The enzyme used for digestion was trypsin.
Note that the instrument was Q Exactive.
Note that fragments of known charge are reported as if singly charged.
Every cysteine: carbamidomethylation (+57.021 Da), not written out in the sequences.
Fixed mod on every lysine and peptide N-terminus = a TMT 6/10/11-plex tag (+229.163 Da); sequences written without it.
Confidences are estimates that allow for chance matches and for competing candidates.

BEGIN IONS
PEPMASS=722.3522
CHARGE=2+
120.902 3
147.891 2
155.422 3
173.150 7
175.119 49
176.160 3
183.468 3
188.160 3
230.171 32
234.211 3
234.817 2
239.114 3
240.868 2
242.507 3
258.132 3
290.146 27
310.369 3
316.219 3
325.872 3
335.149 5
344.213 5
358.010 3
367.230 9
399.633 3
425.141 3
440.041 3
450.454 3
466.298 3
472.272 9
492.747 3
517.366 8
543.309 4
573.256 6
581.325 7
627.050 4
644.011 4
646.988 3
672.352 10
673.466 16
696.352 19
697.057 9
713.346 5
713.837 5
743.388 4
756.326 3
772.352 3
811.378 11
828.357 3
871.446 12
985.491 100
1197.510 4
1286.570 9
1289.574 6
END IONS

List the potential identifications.
NQAEAQHTCR
Estimated confidence: 99%
Other contenders: none

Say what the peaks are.
y1 (175.119); whole tag (230.171); a1 (316.219); y2 (335.149); b1 (344.213); b2 (472.272); b3 (543.309); y4 (573.256); b4 (672.352); prec-H2O²⁺ (713.346); prec-NH3²⁺ (713.837); b5 (743.388); y6 (772.352); b6 (871.446)

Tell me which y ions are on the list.
y1, y2, y4 and y6.

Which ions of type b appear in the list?
b1, b2, b3, b4, b5 and b6.